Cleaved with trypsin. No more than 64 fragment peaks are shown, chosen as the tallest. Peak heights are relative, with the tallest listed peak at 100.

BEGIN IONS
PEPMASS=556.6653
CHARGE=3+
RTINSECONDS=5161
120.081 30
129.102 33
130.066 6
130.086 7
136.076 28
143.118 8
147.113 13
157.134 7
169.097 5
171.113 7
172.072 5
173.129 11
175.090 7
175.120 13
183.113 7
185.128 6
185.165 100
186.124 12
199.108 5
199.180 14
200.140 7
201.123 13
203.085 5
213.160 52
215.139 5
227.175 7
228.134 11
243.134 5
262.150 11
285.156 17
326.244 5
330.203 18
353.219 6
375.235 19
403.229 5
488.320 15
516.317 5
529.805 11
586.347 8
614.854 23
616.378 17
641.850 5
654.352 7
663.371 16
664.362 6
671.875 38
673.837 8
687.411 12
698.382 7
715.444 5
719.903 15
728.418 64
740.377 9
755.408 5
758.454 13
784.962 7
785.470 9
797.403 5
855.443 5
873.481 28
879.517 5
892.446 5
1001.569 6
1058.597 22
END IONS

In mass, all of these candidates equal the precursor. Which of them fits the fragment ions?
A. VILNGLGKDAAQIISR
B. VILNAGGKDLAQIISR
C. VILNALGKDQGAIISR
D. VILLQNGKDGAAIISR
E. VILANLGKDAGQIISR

Candidate A: VILNGLGKDAAQIISR.

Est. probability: 99%
Ion assignments:
143.118 internal-GL-CO
171.113 internal-GL
172.072 internal-NG
173.129 internal-IS-CO
175.120 y1
183.113 internal-IS-H2O
185.165 a2
186.124 internal-GK
199.180 internal-IL-CO
200.140 internal-LN-CO
201.123 internal-IS
213.160 b2
227.175 internal-IL
228.134 internal-LN
262.150 y2
285.156 internal-LNG
326.244 b3
375.235 y3
488.320 y4
529.805 y10++
586.347 y11++
614.854 y12++
616.378 y5
663.371 y13-NH3++
671.875 y13++
687.411 y6
719.903 y14-NH3++
728.418 y14++
758.454 y7
784.962 y15++
785.470 y15++ M+1
873.481 y8
1001.569 y9
1058.597 y10